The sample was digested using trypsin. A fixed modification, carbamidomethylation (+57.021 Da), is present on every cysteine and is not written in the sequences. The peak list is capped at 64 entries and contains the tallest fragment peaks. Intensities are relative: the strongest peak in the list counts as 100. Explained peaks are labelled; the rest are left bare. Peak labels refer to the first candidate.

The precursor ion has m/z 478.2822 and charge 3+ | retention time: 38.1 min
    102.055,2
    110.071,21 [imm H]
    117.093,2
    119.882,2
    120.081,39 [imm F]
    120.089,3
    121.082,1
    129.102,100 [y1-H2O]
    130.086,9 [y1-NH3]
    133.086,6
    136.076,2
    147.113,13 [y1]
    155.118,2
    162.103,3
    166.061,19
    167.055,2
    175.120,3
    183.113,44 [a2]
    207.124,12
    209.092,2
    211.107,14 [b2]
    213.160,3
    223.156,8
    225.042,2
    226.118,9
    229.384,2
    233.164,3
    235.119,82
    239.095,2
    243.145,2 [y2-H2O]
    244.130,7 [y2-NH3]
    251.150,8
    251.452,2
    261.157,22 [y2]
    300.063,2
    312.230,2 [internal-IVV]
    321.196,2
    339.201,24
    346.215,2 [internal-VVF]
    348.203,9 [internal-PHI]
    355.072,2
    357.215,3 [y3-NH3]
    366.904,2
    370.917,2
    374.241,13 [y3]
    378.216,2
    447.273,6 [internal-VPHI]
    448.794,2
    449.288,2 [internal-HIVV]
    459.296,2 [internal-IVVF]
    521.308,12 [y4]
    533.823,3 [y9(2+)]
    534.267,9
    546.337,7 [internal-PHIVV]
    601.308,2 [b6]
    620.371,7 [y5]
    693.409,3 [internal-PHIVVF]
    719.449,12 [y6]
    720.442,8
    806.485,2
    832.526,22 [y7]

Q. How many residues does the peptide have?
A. Peptide length = 13 residues.

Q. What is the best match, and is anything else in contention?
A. (-17.03)-QVGVPHIVVFLNK
Confidence: almost certain